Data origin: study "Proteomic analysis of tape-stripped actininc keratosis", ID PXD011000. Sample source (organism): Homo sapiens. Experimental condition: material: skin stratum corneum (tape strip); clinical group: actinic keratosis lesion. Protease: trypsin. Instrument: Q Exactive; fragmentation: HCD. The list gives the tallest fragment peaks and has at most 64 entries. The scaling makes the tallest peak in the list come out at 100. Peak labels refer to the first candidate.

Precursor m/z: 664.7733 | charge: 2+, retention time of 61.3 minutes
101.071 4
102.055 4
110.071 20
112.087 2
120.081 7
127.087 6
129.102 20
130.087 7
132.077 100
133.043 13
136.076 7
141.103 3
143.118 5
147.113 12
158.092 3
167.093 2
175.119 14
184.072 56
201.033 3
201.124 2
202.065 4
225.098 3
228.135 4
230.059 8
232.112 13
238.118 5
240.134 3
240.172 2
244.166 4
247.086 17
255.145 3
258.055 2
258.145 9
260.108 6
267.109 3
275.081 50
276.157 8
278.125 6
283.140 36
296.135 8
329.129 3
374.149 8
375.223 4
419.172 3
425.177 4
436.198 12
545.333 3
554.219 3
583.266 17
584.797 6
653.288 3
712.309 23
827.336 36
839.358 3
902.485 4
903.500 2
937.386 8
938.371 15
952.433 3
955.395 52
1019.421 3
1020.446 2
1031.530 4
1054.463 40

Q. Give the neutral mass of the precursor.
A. Take the m/z, subtract 1.00728, multiply what remains by 2, and you get 1327.532 Da.

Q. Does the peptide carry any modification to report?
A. Yes, it bears carbamidomethylation on the N-terminus, carbamidomethylation on C2 and carbamidomethylation on C8.

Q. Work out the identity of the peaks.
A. 175.119 y1+ +R, 436.198 y3+ +C(cam)T, 583.266 y4+ +F, 712.309 y5+ +E, 827.336 y6+ +D, 955.395 y7+ +Q, 1054.463 y8+ +V, 275.081 b2+ +(cam)-GC(cam), 374.149 b3+ +V, 158.092 y1-NH3+, 419.172 y3-NH3+, 937.386 y7-H2O+, 938.371 y7-NH3+, 247.086 a2+, 228.135 int VQ, 232.112 int C(cam)V-CO, 260.108 int C(cam)V, 101.071 immonium Q, 102.055 immonium E, 112.087 immonium R-NH3, 120.081 immonium F, 133.043 immonium C(cam)

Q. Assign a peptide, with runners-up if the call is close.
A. (cam)-GC(cam)VQDEFC(cam)TR
Estimated confidence: probable, 85%
Other contenders: none of these [unlikely, 15%]

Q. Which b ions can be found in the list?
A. b2 and b3.

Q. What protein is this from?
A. Ly6/PLAUR domain-containing protein 3 (LYPD3, O95274), residues 192 to 201.

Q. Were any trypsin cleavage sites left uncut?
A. None.